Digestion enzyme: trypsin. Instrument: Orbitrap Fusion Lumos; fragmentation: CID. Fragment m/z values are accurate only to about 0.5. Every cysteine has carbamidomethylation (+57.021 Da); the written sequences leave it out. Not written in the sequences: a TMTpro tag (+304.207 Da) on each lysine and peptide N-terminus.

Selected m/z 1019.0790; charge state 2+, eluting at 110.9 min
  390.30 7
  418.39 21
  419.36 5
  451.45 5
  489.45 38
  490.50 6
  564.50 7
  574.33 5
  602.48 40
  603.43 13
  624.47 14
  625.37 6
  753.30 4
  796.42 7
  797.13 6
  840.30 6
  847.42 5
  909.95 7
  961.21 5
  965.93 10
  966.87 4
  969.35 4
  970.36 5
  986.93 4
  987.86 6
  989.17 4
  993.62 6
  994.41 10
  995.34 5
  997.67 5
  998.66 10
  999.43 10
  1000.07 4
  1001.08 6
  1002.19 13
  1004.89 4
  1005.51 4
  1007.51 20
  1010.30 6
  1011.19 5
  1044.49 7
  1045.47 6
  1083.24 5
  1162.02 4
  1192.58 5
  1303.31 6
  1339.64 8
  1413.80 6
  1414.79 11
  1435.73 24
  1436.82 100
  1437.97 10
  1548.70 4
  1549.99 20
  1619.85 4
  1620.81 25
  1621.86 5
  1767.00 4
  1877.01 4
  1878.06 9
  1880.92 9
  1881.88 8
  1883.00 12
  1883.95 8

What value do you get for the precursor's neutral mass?
It comes to 2036.143 Da, via (m/z − 1.00728) × 2.

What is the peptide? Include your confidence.
1. LALPFFGFSEPLAAPR | near certain

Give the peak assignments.
| m/z | ion |
|---|---|
| 390.30 | a1 |
| 418.39 | b1 |
| 419.36 | b1 iso1 |
| 489.45 | b2 |
| 490.50 | b2 iso1 |
| 602.48 | b3 |
| 603.43 | b3 iso1 |
| 624.47 | y6 |
| 625.37 | y6 iso1 |
| 993.62 | b6 |
| 1010.30 | parent-H2O 2+ |
| 1044.49 | y10 |
| 1045.47 | y10 iso1 |
| 1413.80 | b10 |
| 1435.73 | y13 |
| 1619.85 | y15 |

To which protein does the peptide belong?
Ubiquitin-like modifier-activating enzyme 1 (UBA1, P22314), residues 929 to 944.

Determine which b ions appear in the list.
b1, b2, b3, b6 and b10.